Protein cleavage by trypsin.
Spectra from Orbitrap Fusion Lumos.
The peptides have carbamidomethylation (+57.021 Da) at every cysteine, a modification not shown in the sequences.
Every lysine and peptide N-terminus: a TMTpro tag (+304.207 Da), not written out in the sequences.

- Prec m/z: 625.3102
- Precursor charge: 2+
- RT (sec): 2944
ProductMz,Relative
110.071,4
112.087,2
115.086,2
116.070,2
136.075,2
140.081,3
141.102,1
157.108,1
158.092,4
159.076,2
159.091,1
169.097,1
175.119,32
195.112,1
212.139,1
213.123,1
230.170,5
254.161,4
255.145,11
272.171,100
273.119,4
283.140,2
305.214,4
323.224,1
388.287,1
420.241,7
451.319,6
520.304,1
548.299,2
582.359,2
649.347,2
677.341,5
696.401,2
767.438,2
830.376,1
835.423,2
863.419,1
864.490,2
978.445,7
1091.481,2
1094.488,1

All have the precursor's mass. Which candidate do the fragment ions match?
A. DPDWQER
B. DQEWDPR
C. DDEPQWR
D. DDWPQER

DQEWDPR, labeled B.

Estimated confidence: very high
Assigned peaks: 112.087: immonium R-NH3; 157.108: y1-H2O+; 158.092: y1-NH3+; 159.091: immonium W; 175.119: y1+; 254.161: y2-H2O+; 255.145: y2-NH3+; 272.171: y2+; 305.214: whole tag; 420.241: b1+; 520.304: a2+; 548.299: b2+; 649.347: a3+; 677.341: b3+; 830.376: y6+; 835.423: a4+; 863.419: b4+; 978.445: b5+